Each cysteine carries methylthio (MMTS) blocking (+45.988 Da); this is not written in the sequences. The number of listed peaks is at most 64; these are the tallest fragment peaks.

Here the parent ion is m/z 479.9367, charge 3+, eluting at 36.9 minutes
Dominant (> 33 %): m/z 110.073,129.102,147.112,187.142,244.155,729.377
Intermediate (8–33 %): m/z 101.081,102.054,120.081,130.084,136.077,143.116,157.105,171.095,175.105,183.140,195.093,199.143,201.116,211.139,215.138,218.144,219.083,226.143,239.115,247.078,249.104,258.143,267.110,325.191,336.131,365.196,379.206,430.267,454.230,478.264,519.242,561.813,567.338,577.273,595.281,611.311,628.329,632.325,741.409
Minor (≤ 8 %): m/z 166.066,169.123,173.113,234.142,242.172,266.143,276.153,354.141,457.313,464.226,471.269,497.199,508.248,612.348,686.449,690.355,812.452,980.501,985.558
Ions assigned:
mz,ion
102.054,immonium E
110.073,immonium H
129.102,y1-H2O
130.084,y1-NH3
147.112,y1
187.142,a2
215.138,b2
497.199,int(THEE)
561.813,y9++
985.558,y8
Top hit: TLTHEEIKEIPK
Chance of being right: 0.90
Modified residues: none; Elemental formula: C64H108N16O21; Calculated mass: 1436.7875 Da; Precursor mass error: +0.5 ppm; Cleavages seen: 4 of 11; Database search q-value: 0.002; Precursor neutral mass: 1436.788 Da
Probably mixed in: IQHESIPLNEEK [z=3] - y2 276.153, b3 379.206, b4 508.248, y4 519.242, b5 595.281, y5 632.325, y6 729.377

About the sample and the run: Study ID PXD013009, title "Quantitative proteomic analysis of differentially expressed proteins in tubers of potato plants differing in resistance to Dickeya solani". Sampled organism(s): Solanum tuberosum. Conditions of this sample: material: tuber tissue. The proteins had been digested by trypsin. For these measurements the instrument was Q Exactive.